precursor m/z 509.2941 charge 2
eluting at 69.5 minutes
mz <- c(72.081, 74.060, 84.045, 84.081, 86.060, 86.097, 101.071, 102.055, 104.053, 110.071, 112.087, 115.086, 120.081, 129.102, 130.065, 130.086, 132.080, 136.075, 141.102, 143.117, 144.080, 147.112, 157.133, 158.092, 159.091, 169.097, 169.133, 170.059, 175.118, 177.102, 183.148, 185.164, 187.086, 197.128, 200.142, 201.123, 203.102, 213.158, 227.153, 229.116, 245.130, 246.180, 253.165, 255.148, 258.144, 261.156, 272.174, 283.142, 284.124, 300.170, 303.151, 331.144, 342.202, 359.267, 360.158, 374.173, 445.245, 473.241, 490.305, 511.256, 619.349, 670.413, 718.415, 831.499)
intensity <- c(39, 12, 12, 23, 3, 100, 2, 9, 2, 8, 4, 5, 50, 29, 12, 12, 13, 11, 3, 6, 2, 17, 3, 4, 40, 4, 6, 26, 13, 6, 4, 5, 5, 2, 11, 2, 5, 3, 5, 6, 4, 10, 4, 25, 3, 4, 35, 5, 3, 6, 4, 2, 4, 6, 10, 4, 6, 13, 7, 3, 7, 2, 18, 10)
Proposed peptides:
1. WLVEMLVK | 99%
Modified residues: none
Mass error: +0.8 ppm
Residues whose order the peaks leave open: none
Fragment annotation:
- L/I immonium, 86.097
- W immonium, 159.091
- V immonium, 72.081
- a2, 272.174
- y1-H2O, 129.102
- K-NH3 immonium, 84.081
- y6, 718.415
- y1, 147.112
- internal LVEM, 473.241
- E-H2O immonium, 84.045
- y1-NH3, 130.086
- y2, 246.180
- y7, 831.499
- internal VEM, 360.158
- E immonium, 102.055
- y4, 490.305
- y5, 619.349
- b2, 300.170
- internal VE, 229.116
- y3, 359.267
- internal LV-CO, 185.164
- internal LVE, 342.202
- internal ML, 245.130
- internal EML, 374.173
- internal LV, 213.158
- M immonium, 104.053
- internal VE-CO, 201.123

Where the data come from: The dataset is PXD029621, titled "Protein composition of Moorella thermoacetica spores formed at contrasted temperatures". The biological source of the sample is Moorella thermoacetica ATCC 39073. Sample conditions: strain: ATCC 39073; material: spores; treatment: sporulation at 55 °C; medium: meat liver agar; extract: total spore protein extract. Cleavage enzyme: trypsin. Mass spectrometer: Exactive Plus. Fragmentation method: HCD.